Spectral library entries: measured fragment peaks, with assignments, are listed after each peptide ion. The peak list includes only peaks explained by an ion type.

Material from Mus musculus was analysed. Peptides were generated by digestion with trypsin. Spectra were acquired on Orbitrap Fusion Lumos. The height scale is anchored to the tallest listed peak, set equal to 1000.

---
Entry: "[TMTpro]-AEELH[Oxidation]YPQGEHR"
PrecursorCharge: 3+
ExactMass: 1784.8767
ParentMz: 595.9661
mz: [110.071, 136.075, 158.092, 175.119, 198.123, 226.118, 267.145, 283.140, 295.151, 305.140, 305.214, 312.177, 324.130, 348.256, 376.251, 412.182, 477.299, 481.215, 498.241, 505.293, 549.241, 606.341, 608.288, 609.273, 616.324, 626.300, 634.336, 705.340, 706.327, 719.425, 723.352, 729.407, 747.421, 872.479, 882.462, 886.414, 900.473, 1022.441, 1035.543, 1039.466, 1063.535]
intensity: [221, 545, 57, 388, 37, 120, 82, 45, 73, 39, 428, 438, 51, 84, 388, 54, 130, 48, 442, 479, 99, 174, 63, 211, 59, 336, 833, 77, 60, 46, 1000, 43, 140, 36, 44, 127, 269, 92, 43, 48, 36]
annotation: ["H immonium", "Y immonium", "y1-NH3", "y1", "int. PQ-CO", "int. PQ", "int. LH[Oxidation]", "int. PQG", "y2-NH3", "y5-NH3++", "cleaved tag", "y2", "int. GEH", "a1", "b1", "int. PQGE", "a2", "y4-NH3", "y4", "b2", "int. PQGEH", "a3", "y5-H2O", "y5-NH3", "b3-H2O", "y5", "b3", "y6-H2O", "y6-NH3", "a4", "y6", "b4-H2O", "b4", "a5", "b5-H2O", "y7", "b5", "y8-NH3", "a6", "y8", "b6"]
Estimated probability: 0.90